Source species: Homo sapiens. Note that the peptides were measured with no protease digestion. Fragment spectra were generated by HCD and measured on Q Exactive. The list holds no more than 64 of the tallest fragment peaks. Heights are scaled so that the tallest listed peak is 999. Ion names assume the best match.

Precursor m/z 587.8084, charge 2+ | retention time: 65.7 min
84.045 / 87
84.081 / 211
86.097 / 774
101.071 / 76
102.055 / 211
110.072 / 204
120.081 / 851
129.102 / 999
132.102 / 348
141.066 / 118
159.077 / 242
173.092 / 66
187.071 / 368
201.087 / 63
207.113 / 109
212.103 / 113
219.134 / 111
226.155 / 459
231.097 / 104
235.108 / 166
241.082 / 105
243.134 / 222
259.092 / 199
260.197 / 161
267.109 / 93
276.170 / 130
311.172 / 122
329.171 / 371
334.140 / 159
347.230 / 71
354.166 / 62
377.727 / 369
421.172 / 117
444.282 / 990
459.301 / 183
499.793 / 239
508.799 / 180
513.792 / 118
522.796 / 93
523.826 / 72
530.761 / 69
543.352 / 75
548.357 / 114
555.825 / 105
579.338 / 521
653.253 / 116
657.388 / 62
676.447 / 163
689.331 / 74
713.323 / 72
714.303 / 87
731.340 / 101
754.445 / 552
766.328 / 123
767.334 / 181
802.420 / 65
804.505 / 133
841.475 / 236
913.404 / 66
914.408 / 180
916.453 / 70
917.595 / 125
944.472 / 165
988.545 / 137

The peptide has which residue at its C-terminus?
L/I (leucine or isoleucine).

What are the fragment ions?
444.282 [y4]; 120.081 [Imm-F]; 86.097 [Imm-L/I]; 754.445 [y7]; 226.155 [int PK]; 377.727 [y7++]; 187.071 [b2]; 132.102 [y1]; 159.077 [a2]; 841.475 [y8]; 102.055 [Imm-E]; 84.081 [Imm-K-NH3]; 235.108 [int FS]; 334.140 [b3]; 988.545 [y9]; 311.172 [int PNV]; 421.172 [b4]; 212.103 [int PN]; 219.134 [y2]; 207.113 [int FS-CO]; 731.340 [b7]; 84.045 [Imm-E-H2O]; 714.303 [b7-NH3]; 543.352 [y5]; 713.323 [b7-H2O]; 347.230 [y3]; 657.388 [y6]

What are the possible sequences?
GEFSPNVPKSL 0.99
Another precursor seems to contribute: EELQKRFIL, 2+, precursor 588.34. Ions: 259.092 [b2]; 548.357 [y4]; 676.447 [y5]; 804.505 [y6]; 917.595 [y7]